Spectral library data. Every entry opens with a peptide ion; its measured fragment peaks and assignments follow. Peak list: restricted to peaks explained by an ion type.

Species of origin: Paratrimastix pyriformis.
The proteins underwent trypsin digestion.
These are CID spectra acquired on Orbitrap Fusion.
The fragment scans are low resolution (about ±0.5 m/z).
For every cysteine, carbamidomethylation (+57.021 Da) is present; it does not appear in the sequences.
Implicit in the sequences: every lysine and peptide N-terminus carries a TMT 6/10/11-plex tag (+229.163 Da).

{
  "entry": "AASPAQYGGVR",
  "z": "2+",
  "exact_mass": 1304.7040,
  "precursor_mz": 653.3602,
  "peakList": [[273.30,19,"a1"],[301.35,41,"b1"],[314.29,8,"y3-NH3"],[344.32,12,"a2"],[371.22,12,"y4-NH3"],[372.30,48,"b2"],[388.25,8,"y4"],[431.32,14,"a3"],[441.22,13,"b3-H2O"],[459.38,76,"b3"],[534.31,14,"y5-NH3"],[551.23,13,"y5"],[644.53,64,"precursor-H2O++"],[727.40,8,"a6"],[755.49,58,"b6"],[847.55,100,"y8"],[918.57,27,"b7"],[934.54,65,"y9"],[975.59,20,"b8"],[1005.58,84,"y10"],[1032.58,25,"b9"],[1103.66,6,"a10"],[1131.64,30,"b10"]]
}
Reliability: 99%